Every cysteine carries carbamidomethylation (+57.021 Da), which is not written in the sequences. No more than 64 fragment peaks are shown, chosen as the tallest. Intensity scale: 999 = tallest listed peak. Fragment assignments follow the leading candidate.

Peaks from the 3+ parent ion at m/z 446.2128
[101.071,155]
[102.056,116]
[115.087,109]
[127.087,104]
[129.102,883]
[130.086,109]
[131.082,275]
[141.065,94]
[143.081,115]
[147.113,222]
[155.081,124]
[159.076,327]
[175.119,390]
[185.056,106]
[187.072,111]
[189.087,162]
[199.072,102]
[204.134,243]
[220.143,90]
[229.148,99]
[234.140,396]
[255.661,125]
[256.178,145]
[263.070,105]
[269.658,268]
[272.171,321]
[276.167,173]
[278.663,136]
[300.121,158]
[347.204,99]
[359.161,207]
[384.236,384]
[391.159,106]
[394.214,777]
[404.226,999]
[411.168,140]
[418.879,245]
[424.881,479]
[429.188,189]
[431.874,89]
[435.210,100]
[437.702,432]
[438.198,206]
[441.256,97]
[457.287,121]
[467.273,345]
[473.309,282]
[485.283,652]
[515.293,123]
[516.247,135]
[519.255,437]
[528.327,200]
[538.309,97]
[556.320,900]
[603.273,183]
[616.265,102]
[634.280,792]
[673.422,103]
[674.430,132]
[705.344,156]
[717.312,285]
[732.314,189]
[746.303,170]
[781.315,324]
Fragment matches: y1+ +R at 175.119 | y2+ +T at 276.167 | y3+ +A at 347.204 | y4+ +G at 404.226 | y5+ +D at 519.255 | y6+ +D at 634.280 | y7+ +M(ox) at 781.315 | y7++ at 391.159 | b2+ +RV at 256.178 | b3+ +Q at 384.236 | b4+ +T at 485.283 | b5+ +A at 556.320 | b5++ at 278.663 | y6-H2O+ at 616.265 | y7-CH4SO+ at 717.312 | y7-CH4SO++ at 359.161 | b4-H2O+ at 467.273 | b4-H2O++ at 234.140 | b5-H2O+ at 538.309 | b5-H2O++ at 269.658 | a4+ at 457.287 | a5+ at 528.327 | p-CH4SO+++ at 424.881 | M(ox)D internal at 263.070 | imm Q at 101.071
Interpretation: RVQTAM(ox)DDGATR
Estimated probability: 0.99
Mods: oxidation on M6 | Calculated monoisotopic mass: 1335.6201 Da | Bond coverage: 10 of 11 | Precursor neutral mass: 1335.617 Da | Residues whose order the peaks leave open: R1-V2

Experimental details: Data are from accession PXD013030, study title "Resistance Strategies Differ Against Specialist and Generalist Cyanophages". Sample details: organism: Synechococcus; treatment: cyanophage infection. Cleavage enzyme: trypsin. Data were collected with HCD fragmentation on Q Exactive.